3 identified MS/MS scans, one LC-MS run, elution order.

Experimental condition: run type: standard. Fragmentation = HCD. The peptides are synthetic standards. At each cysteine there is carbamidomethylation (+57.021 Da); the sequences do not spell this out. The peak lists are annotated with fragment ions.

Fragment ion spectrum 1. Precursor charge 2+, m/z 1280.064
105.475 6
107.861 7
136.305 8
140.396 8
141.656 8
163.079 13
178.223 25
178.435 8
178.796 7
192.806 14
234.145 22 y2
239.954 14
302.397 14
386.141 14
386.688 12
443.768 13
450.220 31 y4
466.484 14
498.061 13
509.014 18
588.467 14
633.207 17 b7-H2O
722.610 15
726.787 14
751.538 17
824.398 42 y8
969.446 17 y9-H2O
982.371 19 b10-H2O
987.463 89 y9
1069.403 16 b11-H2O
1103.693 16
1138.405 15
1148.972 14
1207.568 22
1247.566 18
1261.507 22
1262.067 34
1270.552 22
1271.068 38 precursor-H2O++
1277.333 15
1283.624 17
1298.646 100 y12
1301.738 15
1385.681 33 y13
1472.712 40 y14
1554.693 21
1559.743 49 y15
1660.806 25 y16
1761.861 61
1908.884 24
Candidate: MGGACSSFTTSSSPTIYSTSVTDSK
Posterior probability: 0.90
Next best: nothing close
Mods: only the fixed ones
Chemical formula: C105H167N27O43S2

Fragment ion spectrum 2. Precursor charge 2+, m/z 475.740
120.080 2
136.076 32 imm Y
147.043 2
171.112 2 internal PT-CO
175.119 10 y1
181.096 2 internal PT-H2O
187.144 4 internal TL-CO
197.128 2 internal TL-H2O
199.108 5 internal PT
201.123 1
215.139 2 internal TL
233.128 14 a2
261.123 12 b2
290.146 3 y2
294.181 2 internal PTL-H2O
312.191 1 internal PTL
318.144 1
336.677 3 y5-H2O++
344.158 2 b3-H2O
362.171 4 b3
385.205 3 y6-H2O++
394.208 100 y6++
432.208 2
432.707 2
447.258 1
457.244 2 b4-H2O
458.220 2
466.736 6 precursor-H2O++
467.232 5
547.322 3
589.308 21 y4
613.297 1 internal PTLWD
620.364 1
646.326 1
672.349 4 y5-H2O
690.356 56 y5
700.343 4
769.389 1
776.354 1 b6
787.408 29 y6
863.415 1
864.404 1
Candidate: YPTLWDR
Posterior probability: 0.98
Next best: nothing close
Mods: none
Chemical formula: C45H63N11O12

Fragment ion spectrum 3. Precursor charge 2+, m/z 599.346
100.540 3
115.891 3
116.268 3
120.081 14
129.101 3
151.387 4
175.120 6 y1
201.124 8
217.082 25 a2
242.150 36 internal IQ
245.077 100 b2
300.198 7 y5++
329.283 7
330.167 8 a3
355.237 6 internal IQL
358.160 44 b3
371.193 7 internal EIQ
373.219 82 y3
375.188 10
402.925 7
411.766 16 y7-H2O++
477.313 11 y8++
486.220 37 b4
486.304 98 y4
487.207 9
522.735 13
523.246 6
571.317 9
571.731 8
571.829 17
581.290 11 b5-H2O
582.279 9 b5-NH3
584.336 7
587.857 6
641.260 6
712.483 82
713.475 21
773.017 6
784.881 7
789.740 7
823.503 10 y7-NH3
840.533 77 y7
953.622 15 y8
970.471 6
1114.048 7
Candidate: DEIQLILPTR
Posterior probability: 0.99
Next best: nothing close
Mods: none
Chemical formula: C53H92N14O17